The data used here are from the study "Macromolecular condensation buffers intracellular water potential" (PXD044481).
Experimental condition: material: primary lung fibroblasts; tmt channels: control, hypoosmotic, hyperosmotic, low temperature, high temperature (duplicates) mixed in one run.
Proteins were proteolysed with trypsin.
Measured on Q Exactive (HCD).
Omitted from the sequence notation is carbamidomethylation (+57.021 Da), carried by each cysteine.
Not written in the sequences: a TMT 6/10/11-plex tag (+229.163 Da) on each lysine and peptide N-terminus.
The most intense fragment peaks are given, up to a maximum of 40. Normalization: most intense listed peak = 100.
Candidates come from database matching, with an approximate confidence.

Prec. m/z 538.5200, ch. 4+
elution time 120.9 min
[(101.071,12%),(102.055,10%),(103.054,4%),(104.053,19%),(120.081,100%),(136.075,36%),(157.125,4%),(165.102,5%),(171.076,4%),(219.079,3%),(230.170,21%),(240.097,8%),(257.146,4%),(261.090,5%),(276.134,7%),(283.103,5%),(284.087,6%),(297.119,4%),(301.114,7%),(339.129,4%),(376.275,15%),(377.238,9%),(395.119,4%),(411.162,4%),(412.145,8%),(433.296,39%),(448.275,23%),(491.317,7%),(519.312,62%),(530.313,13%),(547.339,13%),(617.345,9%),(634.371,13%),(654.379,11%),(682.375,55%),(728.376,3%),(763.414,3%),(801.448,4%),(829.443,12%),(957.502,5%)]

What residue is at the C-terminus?
Lysine (K).

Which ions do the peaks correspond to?
immonium F: 120.081
b3: 519.312
b4: 682.375
y2: 433.296
immonium Y: 136.075
b2: 448.275
whole tag: 230.170
immonium M: 104.053
y1: 376.275
y4: 634.371
y3: 547.339
y3-NH3: 530.313
immonium Q: 101.071
b5: 829.443
a4: 654.379
immonium E: 102.055
b1: 377.238
y4-NH3: 617.345
int(FQ): 276.134
int(QGD): 301.114
a3: 491.317
b6: 957.502
int(ME): 261.090
a5: 801.448
y5: 763.414

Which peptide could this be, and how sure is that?
FAAYFQQGDMESNGK (99%)

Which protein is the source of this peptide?
Glucose-6-phosphate isomerase (Gpi, P06745), residues 348 to 362.

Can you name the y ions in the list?
y1, y2, y3, y4 and y5.

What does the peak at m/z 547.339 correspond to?
m/z 547.339 = y3; the last 3 residues (NGK), charge 1+.

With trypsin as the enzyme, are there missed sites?
No site was missed.